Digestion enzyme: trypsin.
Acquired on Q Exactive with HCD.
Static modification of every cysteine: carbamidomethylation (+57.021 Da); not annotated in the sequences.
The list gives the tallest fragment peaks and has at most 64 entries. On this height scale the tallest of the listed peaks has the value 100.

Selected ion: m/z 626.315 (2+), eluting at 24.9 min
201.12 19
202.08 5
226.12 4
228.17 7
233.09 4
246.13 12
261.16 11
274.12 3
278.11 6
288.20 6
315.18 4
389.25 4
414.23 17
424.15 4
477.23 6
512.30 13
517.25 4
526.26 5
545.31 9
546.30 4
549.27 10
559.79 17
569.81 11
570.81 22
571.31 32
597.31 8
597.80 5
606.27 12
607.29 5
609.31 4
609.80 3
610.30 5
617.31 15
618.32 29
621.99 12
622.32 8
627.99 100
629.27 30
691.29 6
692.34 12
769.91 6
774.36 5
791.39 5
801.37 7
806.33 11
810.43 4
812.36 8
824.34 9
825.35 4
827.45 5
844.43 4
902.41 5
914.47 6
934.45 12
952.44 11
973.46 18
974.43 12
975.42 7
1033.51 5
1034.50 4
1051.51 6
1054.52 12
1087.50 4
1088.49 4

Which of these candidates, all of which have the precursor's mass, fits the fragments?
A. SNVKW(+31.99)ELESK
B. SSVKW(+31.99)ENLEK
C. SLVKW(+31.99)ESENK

C. Matched b and y ions: 1 for A, 0 for B and 8 for C.

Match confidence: 90%
Explained peaks: b2 201.12; y2 261.16; y4 477.23; y8-H2O++ 517.25; y8++ 526.26; y5 606.27; p-H2O++ 617.31; y6-H2O 806.33; y6 824.34; b7-H2O 844.43; y7 952.44; b8-H2O 973.46; y8-H2O 1033.51; y8 1051.51; b9-H2O 1087.50; b9-NH3 1088.49